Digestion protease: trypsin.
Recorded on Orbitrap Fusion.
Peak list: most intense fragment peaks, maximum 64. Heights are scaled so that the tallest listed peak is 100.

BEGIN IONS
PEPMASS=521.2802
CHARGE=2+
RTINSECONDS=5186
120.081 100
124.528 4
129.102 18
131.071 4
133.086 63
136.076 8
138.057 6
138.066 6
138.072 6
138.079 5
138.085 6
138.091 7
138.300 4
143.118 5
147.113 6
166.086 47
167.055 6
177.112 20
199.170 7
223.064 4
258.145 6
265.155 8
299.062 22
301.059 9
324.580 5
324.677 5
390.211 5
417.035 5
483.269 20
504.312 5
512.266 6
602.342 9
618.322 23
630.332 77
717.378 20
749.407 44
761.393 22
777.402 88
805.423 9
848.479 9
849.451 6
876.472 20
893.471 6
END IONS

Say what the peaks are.
120.08 imm F; 166.09 y1; 265.16 y2; 483.27 b5; 602.34 a6; 630.33 b6; 749.41 a7; 777.40 b7; 848.48 a8; 876.47 b8

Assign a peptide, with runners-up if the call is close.
#1 RAPSAFFVF (confidence 90%)

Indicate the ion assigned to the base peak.
The signal at m/z 120.081 is annotated imm F: the immonium ion of phenylalanine.